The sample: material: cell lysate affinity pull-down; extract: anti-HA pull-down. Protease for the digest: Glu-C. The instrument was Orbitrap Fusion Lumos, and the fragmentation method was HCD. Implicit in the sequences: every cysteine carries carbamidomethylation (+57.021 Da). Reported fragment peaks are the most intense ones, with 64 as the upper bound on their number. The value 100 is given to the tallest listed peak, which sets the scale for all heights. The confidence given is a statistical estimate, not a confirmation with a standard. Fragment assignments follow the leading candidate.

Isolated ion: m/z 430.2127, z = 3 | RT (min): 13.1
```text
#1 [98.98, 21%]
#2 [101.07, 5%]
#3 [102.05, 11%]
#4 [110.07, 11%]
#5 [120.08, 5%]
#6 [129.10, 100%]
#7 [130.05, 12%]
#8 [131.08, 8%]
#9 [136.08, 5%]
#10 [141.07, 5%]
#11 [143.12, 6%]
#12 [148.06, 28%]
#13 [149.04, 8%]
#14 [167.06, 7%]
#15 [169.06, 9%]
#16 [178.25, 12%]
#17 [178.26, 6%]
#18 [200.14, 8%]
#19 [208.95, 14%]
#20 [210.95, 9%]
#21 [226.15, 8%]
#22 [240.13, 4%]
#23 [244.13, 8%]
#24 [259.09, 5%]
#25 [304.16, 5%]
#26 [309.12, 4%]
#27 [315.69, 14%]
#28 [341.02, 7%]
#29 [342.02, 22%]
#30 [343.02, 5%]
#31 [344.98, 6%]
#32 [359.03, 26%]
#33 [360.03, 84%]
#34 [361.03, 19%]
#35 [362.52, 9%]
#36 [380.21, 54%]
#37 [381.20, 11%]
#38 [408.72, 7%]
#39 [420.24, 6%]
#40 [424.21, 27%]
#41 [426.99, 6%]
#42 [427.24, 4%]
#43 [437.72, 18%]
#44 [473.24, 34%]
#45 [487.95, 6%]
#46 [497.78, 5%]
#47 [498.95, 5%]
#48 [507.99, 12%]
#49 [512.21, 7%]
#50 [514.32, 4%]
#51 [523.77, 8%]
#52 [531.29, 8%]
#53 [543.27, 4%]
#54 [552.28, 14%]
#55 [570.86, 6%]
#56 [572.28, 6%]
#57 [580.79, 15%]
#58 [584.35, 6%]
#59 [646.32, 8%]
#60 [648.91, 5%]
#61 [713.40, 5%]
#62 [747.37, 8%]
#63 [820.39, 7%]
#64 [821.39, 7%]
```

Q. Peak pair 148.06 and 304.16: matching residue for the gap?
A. The spacing comes out at 156.10. That corresponds to arginine (R), residue mass 156.10.

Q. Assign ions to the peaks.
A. 148.06 (y1 +E); 304.16 (y2 +R); 380.21 (y6²⁺); 437.72 (y7²⁺ +D); 473.24 (y8²⁺ +A); 523.77 (y9²⁺ +T); 552.28 (y10²⁺ +G); 580.79 (y11²⁺ +G); 130.05 (y1-H2O); 572.28 (y4-NH3); 543.27 (y10-H2O²⁺); 169.06 (b2-NH3); 512.21 (b6-H2O); 101.07 (a1); 424.21 (precursor-H2O³⁺); 102.05 (imm(E))

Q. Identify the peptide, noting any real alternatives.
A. QGGTADGLRERE (very high, 99%)

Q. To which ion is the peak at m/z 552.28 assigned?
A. The annotation at m/z 552.28 is y10²⁺, which stands for the last 10 residues (GTADGLRERE), charge 2+.

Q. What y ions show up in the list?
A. y1, y2, y6, y7, y8, y9, y10 and y11.

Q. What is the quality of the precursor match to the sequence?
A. Calculated m/z 430.2129 implies an error of -0.4 ppm.